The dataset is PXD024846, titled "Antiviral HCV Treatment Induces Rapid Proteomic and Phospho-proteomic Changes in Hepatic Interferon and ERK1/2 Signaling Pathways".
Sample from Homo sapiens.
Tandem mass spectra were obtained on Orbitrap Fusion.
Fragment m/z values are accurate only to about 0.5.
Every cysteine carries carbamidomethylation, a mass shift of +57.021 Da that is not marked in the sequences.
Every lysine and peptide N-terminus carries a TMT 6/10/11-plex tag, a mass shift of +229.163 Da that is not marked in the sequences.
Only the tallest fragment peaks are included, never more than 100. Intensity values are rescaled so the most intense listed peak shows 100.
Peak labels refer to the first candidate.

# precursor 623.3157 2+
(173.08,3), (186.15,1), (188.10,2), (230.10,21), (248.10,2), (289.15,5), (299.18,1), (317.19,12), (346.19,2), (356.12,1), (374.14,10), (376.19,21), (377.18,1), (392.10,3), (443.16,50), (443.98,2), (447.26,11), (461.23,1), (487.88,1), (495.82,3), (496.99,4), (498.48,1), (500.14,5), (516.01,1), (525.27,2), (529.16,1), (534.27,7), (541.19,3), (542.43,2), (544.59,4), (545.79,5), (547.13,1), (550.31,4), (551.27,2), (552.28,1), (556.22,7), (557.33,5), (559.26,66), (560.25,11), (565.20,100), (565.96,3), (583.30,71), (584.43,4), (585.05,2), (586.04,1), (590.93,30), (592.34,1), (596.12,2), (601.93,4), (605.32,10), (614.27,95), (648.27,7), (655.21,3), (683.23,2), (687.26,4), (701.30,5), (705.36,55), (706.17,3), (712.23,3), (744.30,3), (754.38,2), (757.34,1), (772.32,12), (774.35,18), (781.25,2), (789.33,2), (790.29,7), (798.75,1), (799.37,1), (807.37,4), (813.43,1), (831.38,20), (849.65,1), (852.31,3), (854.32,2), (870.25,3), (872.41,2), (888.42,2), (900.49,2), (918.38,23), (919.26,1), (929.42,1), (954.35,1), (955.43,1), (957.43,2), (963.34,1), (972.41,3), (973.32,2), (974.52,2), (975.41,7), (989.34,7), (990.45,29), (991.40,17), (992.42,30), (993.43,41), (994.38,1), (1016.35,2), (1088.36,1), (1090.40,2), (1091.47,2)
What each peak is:
ion	m/z
y1	376.19
y2	447.26
y3	534.27
y5	648.27
y6	705.36
y7	872.41
b1	317.19
b2	374.14
b3	541.19
b5	655.21
b6	712.23
b8	870.25
y6-18	687.26
y7-98	774.35
y7-18	854.32
y8-98	831.38
b3-98	443.16
b4-98	500.14
b7-98	701.30
b7-18	781.25
b8-98	772.32
b8-18	852.31
a1	289.15
a2	346.19
y1 isotope	377.18
b3-98 isotope	443.98
y6 isotope	706.17
Top hit: SGS(ph)GGGSAK
Confidence: secure
Could also be: none close
Mods: phosphorylation on S3
Calculated mass: 1244.6168 Da
Bond coverage: 8 of 8
Precursor neutral mass: 1244.617 Da
Order not fixed by the main ion series: none